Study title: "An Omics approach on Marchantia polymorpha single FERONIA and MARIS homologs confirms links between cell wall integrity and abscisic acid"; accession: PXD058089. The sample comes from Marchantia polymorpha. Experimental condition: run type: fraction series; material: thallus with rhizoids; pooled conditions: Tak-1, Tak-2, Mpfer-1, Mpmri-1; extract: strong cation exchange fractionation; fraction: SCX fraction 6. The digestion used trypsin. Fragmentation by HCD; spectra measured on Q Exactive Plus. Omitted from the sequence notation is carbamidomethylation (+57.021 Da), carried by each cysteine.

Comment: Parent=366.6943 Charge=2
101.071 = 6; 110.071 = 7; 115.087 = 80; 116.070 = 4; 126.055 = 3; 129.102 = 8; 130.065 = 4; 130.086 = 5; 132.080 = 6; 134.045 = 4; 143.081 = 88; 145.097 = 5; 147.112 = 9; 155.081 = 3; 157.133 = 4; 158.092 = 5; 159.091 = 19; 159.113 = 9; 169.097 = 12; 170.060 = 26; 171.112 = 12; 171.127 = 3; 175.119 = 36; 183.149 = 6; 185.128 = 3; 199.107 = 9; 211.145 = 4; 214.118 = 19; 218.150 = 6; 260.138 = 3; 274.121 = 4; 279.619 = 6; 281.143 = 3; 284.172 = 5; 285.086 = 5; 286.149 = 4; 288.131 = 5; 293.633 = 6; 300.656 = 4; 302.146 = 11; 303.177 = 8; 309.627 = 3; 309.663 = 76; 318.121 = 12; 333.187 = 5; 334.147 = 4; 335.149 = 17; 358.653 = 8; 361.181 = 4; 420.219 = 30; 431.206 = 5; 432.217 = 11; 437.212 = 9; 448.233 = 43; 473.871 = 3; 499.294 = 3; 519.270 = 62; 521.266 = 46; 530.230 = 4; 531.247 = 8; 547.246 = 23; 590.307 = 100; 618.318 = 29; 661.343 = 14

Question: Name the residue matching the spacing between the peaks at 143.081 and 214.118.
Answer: Between the peaks lies a gap of 71.037, matching alanine (A), for which the residue mass is 71.037.

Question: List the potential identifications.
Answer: AAAALCR
Assignment confidence: 0.98

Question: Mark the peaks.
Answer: {"a2": 115.09, "b2": 143.08, "internal AL-CO": 157.13, "y1-NH3": 158.09, "y1": 175.12, "internal AL": 185.13, "b3": 214.12, "y4++": 260.14, "internal LC": 274.12, "y2-NH3": 318.12, "y2": 335.15, "y3-NH3": 431.21, "y3": 448.23, "y4": 519.27, "y5": 590.31, "y6": 661.34}

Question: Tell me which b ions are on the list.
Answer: b2 and b3.

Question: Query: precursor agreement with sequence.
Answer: Error -1.1 ppm vs. calculated m/z 366.6947.